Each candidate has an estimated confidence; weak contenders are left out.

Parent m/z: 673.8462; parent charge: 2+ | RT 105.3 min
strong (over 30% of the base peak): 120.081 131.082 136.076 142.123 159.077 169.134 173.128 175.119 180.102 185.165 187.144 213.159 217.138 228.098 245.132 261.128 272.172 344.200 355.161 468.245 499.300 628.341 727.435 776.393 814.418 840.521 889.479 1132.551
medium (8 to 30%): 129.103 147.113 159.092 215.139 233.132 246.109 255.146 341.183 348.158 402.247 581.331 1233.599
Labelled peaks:
y1: 175.119
y2: 272.172
y4: 499.300
y5: 628.341
y6: 814.418
y10: 1132.551
y11: 1233.599
b2: 215.139
y2-NH3: 255.146
a2: 187.144
imm. F: 120.081
imm. W: 159.092
Proposed sequence: ITGGGFWENIPR, probability 0.99
Mods: none
Elemental formula: C62H91N17O17
Precursor mass error: -0.0 ppm
Explained intensity: 34%
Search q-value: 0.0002
Organism: Proteus mirabilis
Peptide ends: one end was not made by the enzyme

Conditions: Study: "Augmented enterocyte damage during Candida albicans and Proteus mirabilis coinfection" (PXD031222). Species in the dataset: Candida albicans and Proteus mirabilis HI4320. The sample: strain: HI4320; medium: KBM cell culture medium; treatment: none (unconditioned medium); time: 5 h. enzyme=trypsin. The instrument was Q Exactive HF.